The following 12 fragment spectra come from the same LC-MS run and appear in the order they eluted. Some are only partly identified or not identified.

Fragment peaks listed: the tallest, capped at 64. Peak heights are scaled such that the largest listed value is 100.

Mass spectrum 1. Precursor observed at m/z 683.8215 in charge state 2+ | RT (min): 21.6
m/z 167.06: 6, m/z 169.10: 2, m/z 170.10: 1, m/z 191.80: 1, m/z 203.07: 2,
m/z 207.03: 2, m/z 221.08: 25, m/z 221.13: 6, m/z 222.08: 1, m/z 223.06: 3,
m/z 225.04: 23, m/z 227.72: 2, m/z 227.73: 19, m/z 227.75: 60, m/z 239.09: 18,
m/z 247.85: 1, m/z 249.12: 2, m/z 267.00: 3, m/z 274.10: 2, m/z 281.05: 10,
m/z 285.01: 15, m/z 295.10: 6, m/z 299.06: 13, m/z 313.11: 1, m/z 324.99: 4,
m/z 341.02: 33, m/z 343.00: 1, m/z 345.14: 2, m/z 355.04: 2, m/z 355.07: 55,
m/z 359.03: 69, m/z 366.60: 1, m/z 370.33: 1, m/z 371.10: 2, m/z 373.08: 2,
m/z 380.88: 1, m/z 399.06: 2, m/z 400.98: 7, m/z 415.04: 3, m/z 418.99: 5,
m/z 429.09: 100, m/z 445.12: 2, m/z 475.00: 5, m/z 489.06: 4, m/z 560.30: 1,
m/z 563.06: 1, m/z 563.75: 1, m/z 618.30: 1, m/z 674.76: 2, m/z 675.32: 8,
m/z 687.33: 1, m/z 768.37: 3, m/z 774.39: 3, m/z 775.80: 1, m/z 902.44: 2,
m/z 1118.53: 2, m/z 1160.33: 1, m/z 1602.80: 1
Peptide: TFSEQVGGGSGGAGR - uncertain
Fragment ions:
ion	m/z
a2	221.13
b2	249.12
y8	618.30
y9	675.32
y10	774.39
y11	902.44
y13	1118.53

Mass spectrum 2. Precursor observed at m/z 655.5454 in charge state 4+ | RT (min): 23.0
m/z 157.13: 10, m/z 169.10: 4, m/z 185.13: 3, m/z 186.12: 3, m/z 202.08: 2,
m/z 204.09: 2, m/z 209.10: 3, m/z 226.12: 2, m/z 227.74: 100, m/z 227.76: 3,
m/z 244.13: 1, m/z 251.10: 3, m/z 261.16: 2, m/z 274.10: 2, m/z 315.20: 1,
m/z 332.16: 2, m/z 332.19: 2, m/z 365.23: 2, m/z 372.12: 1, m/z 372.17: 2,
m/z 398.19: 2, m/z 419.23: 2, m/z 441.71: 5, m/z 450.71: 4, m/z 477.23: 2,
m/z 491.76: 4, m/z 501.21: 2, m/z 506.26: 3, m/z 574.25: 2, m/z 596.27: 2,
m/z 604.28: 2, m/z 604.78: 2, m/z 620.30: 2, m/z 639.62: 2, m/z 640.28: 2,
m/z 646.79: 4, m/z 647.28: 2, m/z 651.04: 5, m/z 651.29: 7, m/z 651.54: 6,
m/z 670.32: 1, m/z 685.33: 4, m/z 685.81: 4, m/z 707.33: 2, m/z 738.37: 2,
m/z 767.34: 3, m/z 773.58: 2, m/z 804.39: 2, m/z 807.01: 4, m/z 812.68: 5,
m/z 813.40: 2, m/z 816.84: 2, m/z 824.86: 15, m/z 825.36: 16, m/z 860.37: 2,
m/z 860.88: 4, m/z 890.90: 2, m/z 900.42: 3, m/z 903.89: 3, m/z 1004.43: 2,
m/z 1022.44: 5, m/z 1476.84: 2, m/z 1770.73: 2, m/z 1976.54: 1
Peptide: AIAHYEQSADYYK(+57.02)GEESNSSANK - favoured
Fragment ions:
ion	m/z
a2	157.13
b2	185.13
y2-NH3	244.13
y2	261.16
int. SAD	274.10
y3	332.19
int. AHY	372.17
b7-H2O++	398.19
y4	419.23
b8-H2O++	441.71
b8++	450.71
b9-H2O++	477.23
int. AHYE	501.21
y5	506.26
y11++	604.28
y11++ isotope	604.78
y6	620.30
parent-H2O++++	651.04
parent-NH3++++	651.29
parent-NH3++++ isotope	651.54
b6	685.33
y12++	685.81
y7	707.33
y13++	767.34
b7	813.40
y14++	824.86
y14++ isotope	825.36
y15++	860.37
b8	900.42
y16++	903.89
y10-H2O	1004.43
y10	1022.44

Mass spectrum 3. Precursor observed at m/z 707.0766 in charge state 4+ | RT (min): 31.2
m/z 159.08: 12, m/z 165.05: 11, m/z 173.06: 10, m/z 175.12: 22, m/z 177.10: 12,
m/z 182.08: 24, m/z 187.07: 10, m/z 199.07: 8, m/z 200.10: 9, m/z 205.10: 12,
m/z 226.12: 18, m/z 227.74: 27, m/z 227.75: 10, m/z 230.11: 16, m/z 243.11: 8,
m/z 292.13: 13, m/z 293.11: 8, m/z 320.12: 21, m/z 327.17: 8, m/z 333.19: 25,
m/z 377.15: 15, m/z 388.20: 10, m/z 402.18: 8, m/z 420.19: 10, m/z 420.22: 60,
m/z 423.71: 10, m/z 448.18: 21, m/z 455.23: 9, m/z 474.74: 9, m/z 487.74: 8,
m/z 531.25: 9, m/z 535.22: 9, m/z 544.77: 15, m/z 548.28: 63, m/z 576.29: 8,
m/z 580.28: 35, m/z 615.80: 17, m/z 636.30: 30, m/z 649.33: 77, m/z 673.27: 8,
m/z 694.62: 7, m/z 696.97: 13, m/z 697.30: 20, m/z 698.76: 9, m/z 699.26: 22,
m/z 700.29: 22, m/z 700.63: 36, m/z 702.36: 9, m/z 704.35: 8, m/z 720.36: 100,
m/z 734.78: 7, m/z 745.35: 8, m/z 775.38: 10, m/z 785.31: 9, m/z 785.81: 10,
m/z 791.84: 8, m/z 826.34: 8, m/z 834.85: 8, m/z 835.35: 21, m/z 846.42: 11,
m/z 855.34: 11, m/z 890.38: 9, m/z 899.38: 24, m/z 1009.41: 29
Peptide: NPHVQQAAQNAAMGAAQGAMNQPQTQY - probable
Fragment ions:
ion	m/z
y1	182.08
y2-H2O	292.13
y2-NH3	293.11
b7++	388.20
b8++	423.71
b9++	487.74
b10++	544.77
b5	576.29
b11++	580.28
b12++	615.80
y5	636.30
b6	704.35
b15++	745.35
b7	775.38
b8	846.42

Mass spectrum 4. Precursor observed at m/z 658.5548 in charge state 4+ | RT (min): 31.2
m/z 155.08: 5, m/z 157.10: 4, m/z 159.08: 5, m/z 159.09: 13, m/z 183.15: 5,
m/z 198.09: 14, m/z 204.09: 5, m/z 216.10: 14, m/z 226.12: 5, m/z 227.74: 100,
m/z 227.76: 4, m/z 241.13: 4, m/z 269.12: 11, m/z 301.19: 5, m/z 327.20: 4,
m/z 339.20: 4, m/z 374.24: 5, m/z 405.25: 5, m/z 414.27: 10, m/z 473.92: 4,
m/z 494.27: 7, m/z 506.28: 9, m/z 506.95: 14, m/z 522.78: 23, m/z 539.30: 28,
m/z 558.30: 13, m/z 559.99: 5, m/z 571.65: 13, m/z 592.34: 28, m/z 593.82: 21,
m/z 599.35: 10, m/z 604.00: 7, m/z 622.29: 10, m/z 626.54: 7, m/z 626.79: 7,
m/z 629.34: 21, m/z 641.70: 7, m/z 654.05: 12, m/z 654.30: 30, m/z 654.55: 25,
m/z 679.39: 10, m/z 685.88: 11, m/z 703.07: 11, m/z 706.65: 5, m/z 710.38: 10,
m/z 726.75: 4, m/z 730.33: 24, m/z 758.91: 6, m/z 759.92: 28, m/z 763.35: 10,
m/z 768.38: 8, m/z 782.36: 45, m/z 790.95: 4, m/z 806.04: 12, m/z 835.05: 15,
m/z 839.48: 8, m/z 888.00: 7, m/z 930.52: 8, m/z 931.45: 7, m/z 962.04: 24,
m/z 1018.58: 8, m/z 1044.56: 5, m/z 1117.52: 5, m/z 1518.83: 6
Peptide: GASAGVAAQHSQC(+57.02)FAAWYGHC(+57.02)PGLK - probable
Fragment ions:
ion	m/z
imm(W)	159.09
b3-H2O	198.09
b3	216.10
b4-H2O	269.12
y4	414.27
y23++++	626.54
y23++++ isotope	626.79
parent-H2O++++	654.05
parent-NH3++++	654.30
parent-NH3++++ isotope	654.55
y18+++	706.65
y19+++	730.33
y20+++	763.35
y7	768.38
y21+++	782.36
y22+++	806.04
y23+++	835.05
y8	931.45
y9	1117.52

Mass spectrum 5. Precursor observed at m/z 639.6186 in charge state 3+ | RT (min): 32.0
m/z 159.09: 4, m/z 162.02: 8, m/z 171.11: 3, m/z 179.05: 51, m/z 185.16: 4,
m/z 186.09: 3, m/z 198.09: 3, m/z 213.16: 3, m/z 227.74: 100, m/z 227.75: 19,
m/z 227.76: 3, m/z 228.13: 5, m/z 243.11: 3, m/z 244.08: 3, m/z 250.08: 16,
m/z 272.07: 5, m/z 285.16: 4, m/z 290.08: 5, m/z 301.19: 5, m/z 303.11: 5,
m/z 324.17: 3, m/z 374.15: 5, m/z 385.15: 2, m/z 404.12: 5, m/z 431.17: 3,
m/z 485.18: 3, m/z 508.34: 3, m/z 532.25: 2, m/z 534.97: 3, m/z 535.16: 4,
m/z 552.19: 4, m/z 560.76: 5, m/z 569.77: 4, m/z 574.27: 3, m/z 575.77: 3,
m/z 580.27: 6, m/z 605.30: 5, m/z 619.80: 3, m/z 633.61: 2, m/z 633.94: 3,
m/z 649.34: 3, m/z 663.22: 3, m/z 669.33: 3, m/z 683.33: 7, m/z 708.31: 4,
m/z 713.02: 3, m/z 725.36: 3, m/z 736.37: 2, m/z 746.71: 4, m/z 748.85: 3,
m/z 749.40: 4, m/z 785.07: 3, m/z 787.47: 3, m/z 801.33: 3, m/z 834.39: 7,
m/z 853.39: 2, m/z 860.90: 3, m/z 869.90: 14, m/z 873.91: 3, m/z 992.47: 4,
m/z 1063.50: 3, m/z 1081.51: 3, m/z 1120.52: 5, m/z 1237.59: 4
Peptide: EC(+57.02)ISVHVGQAGVQMGNAC(+57.02) - probable
Fragment ions:
ion	m/z
y1	179.05
int. GQ	186.09
int. VQ	228.13
int. GNA	243.11
y2	250.08
b2-H2O	272.07
int. VGQ	285.16
b2	290.08
int. MGN	303.11
int. SVH	324.17
int. MGNA	374.15
b3-H2O	385.15
y4-NH3	404.12
int. QMGN	431.17
b10-H2O++	532.25
y5-NH3	535.16
y5	552.19
b11-H2O++	560.76
b11++	569.77
parent-H2O+++	633.61
parent-NH3+++	633.94
y6-NH3	663.22
b13++	683.33
b6-H2O	708.31
b14++	748.85
b16++	834.39
b17-H2O++	860.90
b17++	869.90
b9-H2O	992.47
b10-H2O	1063.50
b10	1081.51
b11-H2O	1120.52
b12	1237.59

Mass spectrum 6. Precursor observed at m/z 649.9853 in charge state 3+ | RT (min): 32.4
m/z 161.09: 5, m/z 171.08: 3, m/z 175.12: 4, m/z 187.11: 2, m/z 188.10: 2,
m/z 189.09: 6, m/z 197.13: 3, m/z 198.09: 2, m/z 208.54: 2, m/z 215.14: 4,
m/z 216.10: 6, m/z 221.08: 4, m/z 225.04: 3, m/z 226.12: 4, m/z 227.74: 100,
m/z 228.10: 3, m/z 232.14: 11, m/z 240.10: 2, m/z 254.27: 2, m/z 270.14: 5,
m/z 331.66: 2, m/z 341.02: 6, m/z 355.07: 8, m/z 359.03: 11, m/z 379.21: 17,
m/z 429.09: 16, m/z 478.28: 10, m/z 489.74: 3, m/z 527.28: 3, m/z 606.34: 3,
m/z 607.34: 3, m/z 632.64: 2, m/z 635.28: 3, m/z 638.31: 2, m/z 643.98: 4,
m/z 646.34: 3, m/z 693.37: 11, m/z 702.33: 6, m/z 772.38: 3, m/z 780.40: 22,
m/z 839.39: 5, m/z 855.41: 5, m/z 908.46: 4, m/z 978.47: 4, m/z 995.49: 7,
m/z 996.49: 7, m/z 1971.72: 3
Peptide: TSVGSITSGYSQSSQVFGR - secure
Fragment ions:
ion	m/z
a2	161.09
b2-H2O	171.08
y1	175.12
b2	189.09
y2	232.14
b3-H2O	270.14
y3	379.21
y4	478.28
y9-NH3++	489.74
b6-H2O	527.28
y5	606.34
parent-H2O+++	643.98
b7	646.34
y6	693.37
y13++	702.33
b9-H2O	772.38
y7	780.40
y8	908.46
y9-NH3	978.47
y9	995.49
y9 isotope	996.49

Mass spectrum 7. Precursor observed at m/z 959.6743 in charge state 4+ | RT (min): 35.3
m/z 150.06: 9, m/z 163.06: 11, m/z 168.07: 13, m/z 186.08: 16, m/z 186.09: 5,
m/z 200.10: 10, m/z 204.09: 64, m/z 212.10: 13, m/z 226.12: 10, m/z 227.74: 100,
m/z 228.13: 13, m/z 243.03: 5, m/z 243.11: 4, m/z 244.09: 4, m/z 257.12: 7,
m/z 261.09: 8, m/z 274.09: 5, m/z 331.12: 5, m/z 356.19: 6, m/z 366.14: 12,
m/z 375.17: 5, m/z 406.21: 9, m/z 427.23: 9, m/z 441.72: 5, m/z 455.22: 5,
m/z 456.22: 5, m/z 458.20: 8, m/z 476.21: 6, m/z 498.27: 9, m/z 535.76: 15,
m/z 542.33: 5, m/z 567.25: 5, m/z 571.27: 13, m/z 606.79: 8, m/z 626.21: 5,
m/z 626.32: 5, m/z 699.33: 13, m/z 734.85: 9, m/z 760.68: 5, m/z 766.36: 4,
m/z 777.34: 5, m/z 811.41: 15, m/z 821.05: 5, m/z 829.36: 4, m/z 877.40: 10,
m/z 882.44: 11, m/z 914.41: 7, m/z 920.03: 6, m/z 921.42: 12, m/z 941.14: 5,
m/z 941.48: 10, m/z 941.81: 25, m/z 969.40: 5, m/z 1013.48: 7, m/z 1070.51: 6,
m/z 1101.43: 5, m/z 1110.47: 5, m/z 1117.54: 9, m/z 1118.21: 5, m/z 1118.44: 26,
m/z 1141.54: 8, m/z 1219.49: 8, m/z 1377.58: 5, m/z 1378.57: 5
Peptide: VQQAAQNAAMGAAQGAMNQPQTQYSATPNYTYSNEM - probable
Fragment ions:
ion	m/z
y1	150.06
int. GAA	200.10
b2	228.13
int. NAA	257.12
y2-H2O	261.09
int. SNE	331.12
b3	356.19
int. PNY	375.17
b4	427.23
int. QPQT	455.22
int. TPNY	476.21
b5	498.27
y5-NH3	626.21
b6	626.32
b8	811.41
b9	882.44
b10	1013.48
b11	1070.51
y9-NH3	1101.43
y9	1118.44
b12	1141.54
y10	1219.49

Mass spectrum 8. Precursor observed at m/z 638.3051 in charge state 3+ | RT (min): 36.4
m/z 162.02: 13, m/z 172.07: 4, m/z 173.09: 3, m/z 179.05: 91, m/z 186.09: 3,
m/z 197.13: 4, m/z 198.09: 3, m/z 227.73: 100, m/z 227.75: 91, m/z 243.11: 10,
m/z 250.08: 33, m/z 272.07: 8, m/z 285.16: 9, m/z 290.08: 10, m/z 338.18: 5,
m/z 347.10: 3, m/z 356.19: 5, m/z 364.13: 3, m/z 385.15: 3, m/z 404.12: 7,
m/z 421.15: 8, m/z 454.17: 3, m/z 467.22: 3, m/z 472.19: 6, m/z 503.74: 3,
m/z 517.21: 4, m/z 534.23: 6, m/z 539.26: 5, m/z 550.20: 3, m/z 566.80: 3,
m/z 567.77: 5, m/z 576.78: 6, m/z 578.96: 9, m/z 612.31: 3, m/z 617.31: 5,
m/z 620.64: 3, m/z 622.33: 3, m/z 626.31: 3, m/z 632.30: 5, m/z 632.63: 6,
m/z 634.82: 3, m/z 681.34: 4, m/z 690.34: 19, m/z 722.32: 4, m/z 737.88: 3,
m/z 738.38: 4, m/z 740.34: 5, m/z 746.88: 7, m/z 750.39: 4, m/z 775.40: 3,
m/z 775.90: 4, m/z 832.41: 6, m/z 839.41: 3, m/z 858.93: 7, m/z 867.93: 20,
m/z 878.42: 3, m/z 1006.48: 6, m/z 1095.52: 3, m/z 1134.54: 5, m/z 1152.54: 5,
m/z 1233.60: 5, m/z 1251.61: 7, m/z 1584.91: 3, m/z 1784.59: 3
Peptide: EC(+57.02)ISIHVGQAGVQIGNAC(+57.02) - secure
Fragment ions:
ion	m/z
int. GN	172.07
y1	179.05
int. GQ	186.09
int. GNA	243.11
y2	250.08
b2-H2O	272.07
int. VGQ	285.16
b2	290.08
int. SIH	338.18
y3-NH3	347.10
int. VGQA	356.19
y3	364.13
b3-H2O	385.15
y4-NH3	404.12
y4	421.15
b4-H2O	472.19
b9-H2O++	503.74
y5-NH3	517.21
y5	534.23
b10-H2O++	539.26
b11-H2O++	567.77
b11++	576.78
b12-H2O++	617.31
b12++	626.31
parent-H2O+++	632.30
parent-NH3+++	632.63
b13-H2O++	681.34
b13++	690.34
b6-H2O	722.32
b14-H2O++	737.88
b14-H2O++ isotope	738.38
b6	740.34
b14++	746.88
b15++	775.40
b15++ isotope	775.90
b16++	832.41
b7	839.41
b17-H2O++	858.93
b17++	867.93
b8-H2O	878.42
b9-H2O	1006.48
b10	1095.52
b11-H2O	1134.54
b11	1152.54
b12-H2O	1233.60
b12	1251.61

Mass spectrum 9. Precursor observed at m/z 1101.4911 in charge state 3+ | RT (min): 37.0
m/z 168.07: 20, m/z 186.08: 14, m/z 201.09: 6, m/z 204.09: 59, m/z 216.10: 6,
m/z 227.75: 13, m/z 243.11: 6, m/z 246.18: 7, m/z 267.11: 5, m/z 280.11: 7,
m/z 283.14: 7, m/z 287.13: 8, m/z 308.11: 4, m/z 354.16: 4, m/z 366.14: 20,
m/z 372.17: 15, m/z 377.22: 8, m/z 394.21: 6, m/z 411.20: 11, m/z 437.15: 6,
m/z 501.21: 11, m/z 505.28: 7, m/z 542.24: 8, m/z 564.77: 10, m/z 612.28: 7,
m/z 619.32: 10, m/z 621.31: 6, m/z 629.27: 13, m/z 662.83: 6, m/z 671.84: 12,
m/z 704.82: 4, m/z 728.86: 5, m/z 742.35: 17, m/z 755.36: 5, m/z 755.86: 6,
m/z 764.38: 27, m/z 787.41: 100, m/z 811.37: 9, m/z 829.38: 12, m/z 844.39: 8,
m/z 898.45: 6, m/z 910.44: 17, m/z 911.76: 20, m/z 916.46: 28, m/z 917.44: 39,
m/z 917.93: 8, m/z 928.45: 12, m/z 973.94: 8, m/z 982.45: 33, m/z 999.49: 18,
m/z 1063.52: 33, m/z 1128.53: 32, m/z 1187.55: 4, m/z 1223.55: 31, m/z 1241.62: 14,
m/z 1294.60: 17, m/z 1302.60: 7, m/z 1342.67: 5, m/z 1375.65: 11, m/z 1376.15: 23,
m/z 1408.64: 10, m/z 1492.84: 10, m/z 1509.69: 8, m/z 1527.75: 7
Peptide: AYHEQLSVAEITSSC(+57.02)FEPN(+0.98)SQM(+15.99)VKC(+57.02)DPR isolated at M+2 - uncertain; else AYHEQLSVAEITSSC(+57.02)FEPNSQ(+0.98)M(+15.99)VKC(+57.02)DPR isolated at M+2 - outside chance
Fragment ions for the first candidate:
ion	m/z
b3-H2O	354.16
b3	372.17
int. C(+57.02)FE	437.15
b4	501.21
b10++	564.77
b11++	621.31
b5	629.27
b12-H2O++	662.83
b12++	671.84
b6	742.35
b7-H2O	811.37
b7	829.38
b8-H2O	910.44
b8	928.45
b9	999.49
b10	1128.53
y10-CH4SO	1187.55
b11	1241.62
b12	1342.67

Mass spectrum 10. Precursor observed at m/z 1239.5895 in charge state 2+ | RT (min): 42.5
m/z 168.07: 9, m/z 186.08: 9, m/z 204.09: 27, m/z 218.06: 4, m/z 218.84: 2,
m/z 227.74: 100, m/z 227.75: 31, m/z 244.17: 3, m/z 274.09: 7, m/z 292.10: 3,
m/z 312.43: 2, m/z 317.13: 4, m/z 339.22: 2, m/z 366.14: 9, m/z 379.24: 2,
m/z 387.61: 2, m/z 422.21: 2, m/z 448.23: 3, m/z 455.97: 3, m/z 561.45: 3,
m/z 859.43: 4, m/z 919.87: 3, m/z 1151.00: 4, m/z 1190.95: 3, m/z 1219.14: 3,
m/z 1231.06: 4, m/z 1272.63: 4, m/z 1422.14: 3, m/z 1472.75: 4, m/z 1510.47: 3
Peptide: C(+57.02)GVADGEGFLSIWQVNQTASNPK - probable
Fragment ions:
ion	m/z
b2	218.06
y2	244.17
b3	317.13
y8	859.43
parent-NH3++	1231.06
y11	1272.63
y13	1472.75

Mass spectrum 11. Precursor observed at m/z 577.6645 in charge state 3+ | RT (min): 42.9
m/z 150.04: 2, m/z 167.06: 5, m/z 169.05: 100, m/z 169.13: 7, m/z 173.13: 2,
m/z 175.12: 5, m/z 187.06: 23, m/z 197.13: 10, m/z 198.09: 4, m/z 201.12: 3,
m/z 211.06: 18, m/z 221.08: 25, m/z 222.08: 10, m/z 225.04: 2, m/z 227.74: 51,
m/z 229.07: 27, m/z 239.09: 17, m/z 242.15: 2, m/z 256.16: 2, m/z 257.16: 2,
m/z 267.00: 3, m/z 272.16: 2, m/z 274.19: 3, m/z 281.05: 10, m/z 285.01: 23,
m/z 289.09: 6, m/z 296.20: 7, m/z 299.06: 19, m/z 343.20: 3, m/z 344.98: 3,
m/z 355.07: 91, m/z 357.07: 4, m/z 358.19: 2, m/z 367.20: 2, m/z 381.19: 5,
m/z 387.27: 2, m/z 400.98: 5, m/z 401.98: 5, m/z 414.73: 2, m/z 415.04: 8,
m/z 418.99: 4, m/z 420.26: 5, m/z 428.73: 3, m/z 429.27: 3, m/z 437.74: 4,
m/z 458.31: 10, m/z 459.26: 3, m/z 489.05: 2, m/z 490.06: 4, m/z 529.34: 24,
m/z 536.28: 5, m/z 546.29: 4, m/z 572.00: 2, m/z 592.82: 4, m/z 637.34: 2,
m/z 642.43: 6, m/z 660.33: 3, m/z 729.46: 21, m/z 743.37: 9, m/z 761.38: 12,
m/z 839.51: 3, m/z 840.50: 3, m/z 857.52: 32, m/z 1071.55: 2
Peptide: PVVYSNTIQSLAAIVR - secure
Fragment ions:
ion	m/z
a2	169.13
y1	175.12
b2	197.13
int. LAA	256.16
y2-NH3	257.16
int. SLA	272.16
y2	274.19
b3	296.20
int. TIQ	343.20
y3	387.27
y8-H2O++	420.26
y8++	429.27
y4	458.31
b4	459.26
y5	529.34
b5	546.29
y6	642.43
b6	660.33
y7	729.46
b7-H2O	743.37
b7	761.38
y8-H2O	839.51
y8-NH3	840.50
y8	857.52
b10-H2O	1071.55

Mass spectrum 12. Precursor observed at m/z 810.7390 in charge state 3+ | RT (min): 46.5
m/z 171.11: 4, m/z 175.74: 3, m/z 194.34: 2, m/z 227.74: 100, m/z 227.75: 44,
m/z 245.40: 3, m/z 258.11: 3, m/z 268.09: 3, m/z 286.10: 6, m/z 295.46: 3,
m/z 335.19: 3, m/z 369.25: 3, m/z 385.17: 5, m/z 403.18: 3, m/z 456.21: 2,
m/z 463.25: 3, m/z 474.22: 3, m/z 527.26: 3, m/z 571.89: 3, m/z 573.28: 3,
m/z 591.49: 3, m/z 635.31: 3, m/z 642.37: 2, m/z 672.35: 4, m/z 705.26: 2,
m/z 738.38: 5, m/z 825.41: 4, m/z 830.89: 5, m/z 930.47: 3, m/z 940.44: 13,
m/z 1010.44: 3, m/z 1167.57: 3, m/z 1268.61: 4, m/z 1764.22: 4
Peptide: DSTVAVVVYDITNLN(+0.98)SFQQTSK - secure
Fragment ions:
ion	m/z
b3-H2O	286.10
y3	335.19
int. VAVV	369.25
b4-H2O	385.17
b4	403.18
b5-H2O	456.21
y4	463.25
b5	474.22
y9++	527.26
b6	573.28
b7	672.35
y6	738.38
y7	825.41
y8	940.44
y10	1167.57
y11	1268.61

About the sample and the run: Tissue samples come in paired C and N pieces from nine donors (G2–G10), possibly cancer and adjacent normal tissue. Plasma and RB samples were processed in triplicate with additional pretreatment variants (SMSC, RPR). Protease used: trypsin. Fragmented using HCD.